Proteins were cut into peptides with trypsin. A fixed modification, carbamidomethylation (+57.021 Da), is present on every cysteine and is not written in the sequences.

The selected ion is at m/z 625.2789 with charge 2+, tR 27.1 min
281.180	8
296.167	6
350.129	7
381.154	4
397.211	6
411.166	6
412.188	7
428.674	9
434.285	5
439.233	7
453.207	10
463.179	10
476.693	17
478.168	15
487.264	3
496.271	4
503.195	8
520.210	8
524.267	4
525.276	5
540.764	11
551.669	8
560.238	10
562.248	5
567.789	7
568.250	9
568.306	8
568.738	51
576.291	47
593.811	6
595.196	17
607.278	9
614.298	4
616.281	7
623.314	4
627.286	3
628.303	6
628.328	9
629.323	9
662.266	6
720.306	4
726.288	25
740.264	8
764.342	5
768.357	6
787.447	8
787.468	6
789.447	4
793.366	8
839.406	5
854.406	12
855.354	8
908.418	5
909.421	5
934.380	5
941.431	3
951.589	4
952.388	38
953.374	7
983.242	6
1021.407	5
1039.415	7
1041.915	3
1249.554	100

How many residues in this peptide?
Length: 11 residues.

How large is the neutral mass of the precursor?
(m/z − 1.00728) × 2 = 1248.543 Da.

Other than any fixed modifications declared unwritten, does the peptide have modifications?
Yes, list phosphorylation on S9.

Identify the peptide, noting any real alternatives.
- LPSPEPSMS(ph)PK (prob. 0.95)

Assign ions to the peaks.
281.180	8 [unknown]
296.167	6 [unknown]
350.129	7 [unknown]
381.154	4 [unknown]
397.211	6 [unknown]
411.166	6 [y3]
412.188	7 [unknown]
428.674	9 [unknown]
434.285	5 [unknown]
439.233	7 [unknown]
453.207	10 [unknown]
463.179	10 [unknown]
476.693	17 [y8++]
478.168	15 [unknown]
487.264	3 [unknown]
496.271	4 [unknown]
503.195	8 [unknown]
520.210	8 [y9++]
524.267	4 [b5]
525.276	5 [unknown]
540.764	11 [unknown]
551.669	8 [unknown]
560.238	10 [unknown]
562.248	5 [unknown]
567.789	7 [unknown]
568.250	9 [unknown]
568.306	8 [unknown]
568.738	51 [y10++]
576.291	47 [p-H3PO4++]
593.811	6 [unknown]
595.196	17 [unknown]
607.278	9 [unknown]
614.298	4 [unknown]
616.281	7 [p-H2O++]
623.314	4 [unknown]
627.286	3 [unknown]
628.303	6 [y6-H3PO4]
628.328	9 [unknown]
629.323	9 [unknown]
662.266	6 [unknown]
720.306	4 [unknown]
726.288	25 [y6]
740.264	8 [unknown]
764.342	5 [unknown]
768.357	6 [unknown]
787.447	8 [unknown]
787.468	6 [unknown]
789.447	4 [unknown]
793.366	8 [unknown]
839.406	5 [b8]
854.406	12 [y8-H3PO4]
855.354	8 [unknown]
908.418	5 [b9-H3PO4]
909.421	5 [b9-H3PO4 13C]
934.380	5 [y8-H2O]
941.431	3 [y9-H3PO4]
951.589	4 [unknown]
952.388	38 [y8]
953.374	7 [unknown]
983.242	6 [unknown]
1021.407	5 [y9-H2O]
1039.415	7 [y9]
1041.915	3 [unknown]
1249.554	100 [p]

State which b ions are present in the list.
b5 and b8.